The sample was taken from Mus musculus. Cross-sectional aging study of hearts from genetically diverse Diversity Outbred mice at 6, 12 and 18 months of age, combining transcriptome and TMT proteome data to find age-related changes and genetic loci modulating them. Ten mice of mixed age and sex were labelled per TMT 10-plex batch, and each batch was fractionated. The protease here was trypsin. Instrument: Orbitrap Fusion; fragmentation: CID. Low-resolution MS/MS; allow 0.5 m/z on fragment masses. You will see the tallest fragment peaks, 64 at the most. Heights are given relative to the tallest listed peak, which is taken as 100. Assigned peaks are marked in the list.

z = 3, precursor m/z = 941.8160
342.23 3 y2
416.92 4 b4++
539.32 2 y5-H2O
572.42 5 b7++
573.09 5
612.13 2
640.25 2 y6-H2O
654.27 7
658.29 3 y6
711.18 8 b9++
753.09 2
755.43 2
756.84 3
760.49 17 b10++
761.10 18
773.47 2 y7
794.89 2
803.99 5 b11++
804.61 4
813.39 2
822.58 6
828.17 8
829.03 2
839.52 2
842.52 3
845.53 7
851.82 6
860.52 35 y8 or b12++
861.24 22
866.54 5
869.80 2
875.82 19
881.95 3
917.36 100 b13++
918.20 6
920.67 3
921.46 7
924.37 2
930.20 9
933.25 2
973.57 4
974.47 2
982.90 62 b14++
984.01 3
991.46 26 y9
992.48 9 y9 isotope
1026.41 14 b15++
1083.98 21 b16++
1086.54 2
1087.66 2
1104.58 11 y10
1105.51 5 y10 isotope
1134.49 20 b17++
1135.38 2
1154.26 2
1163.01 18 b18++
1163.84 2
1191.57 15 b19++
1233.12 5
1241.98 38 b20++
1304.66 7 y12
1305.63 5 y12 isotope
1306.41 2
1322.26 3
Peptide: [+229.1629]-STGK[+229.1629]PTLYNVSLIMSDTGGTC[+57.0215]Y
Posterior probability: 99%
Modified residues: a TMT 6/10/11-plex tag on the N-terminus, a TMT 6/10/11-plex tag on K4 and carbamidomethylation on C21
Calculated monoisotopic mass: 2822.4236 Da
Precursor error: +0.9 ppm
Bond coverage: 14 of 21
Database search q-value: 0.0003
Observed mass: 2822.426 Da
Order not fixed by the main ion series: S1-K4, P5-L7, Y8-N9, C21-Y22